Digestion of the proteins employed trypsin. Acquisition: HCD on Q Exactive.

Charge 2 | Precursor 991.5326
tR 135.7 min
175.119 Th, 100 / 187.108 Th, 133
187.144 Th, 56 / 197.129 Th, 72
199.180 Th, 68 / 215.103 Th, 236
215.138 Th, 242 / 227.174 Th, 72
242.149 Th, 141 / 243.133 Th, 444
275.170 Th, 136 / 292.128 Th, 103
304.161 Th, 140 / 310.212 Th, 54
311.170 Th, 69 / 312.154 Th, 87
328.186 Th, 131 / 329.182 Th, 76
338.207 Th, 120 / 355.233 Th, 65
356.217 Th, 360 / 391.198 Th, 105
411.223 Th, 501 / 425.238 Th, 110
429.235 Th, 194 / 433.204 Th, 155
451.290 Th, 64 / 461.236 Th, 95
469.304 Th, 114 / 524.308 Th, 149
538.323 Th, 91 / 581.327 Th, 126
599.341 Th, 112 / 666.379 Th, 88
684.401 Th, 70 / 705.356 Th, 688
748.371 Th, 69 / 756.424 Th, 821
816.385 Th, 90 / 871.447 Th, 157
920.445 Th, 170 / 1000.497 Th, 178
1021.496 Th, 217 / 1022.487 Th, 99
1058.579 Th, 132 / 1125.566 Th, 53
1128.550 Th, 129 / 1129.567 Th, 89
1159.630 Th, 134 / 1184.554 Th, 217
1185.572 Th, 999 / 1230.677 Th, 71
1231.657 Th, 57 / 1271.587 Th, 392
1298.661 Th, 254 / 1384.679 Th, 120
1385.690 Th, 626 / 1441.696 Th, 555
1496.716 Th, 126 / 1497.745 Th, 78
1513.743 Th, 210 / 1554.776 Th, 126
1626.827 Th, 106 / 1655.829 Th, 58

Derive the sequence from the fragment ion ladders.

The precursor appears at m/z 991.5326 with charge 2+; its neutral mass is 1981.051 Da.

Here is the y series, read from the C-terminus and starting from water plus a proton (19.018):
y1 175.119: +156.101 = R
y2 304.161: +129.042 = E
y3 433.204: +129.043 = E
y? 756.424: +323.220 = a gap (residues unknown)
y? 871.447: +115.023 = D
y? 1000.497: +129.050 = E
y? 1128.550: +128.053 = Q
y? 1185.572: +57.022 = G
y? 1298.661: +113.089 = L/I
y? 1385.690: +87.029 = S
y? 1513.743: +128.053 = Q
y? 1626.827: +113.084 = L/I
Mass difference, last y ion to MH+: 355.23 = a gap (residues unknown)

Starting from a proton (1.007), the b series reads from the N-terminus:
b2 243.133: +242.126 = a mass that would fit E + L/I, or K + N
b3 356.217: +113.084 = L/I
b4 469.304: +113.087 = L/I

The steps fix <gap 242.126>LLQSLGQED<gap 323.220>EER, where a mass stands for residues that they leave open. L stands for leucine or isoleucine, which have the same mass.

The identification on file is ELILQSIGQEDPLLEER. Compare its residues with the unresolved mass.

242.126 Da is EL, whose residues add up to 242.127.
323.220 Da is PLL, whose residues add up to 323.221.
Calculated mass 1981.037 Da; observed 1981.051 Da.

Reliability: very likely, 90%
Peaks accounted for: 175.119 y1, 199.180 internal LI-CO, 215.138 a2, 227.174 internal LI, 242.149 internal LQ, 243.133 b2, 304.161 y2, 311.170 internal LQS-H2O, 329.182 internal LQS, 338.207 b3-H2O, 355.233 internal ILQ, 356.217 b3, 433.204 y3, 451.290 b4-H2O, 469.304 b4, 666.379 b6-H2O, 748.371 y13-H2O 2+, 756.424 y6, 871.447 y7, 1000.497 y8, 1128.550 y9, 1185.572 y10, 1298.661 y11, 1385.690 y12, 1496.716 y13-NH3, 1513.743 y13, 1626.827 y14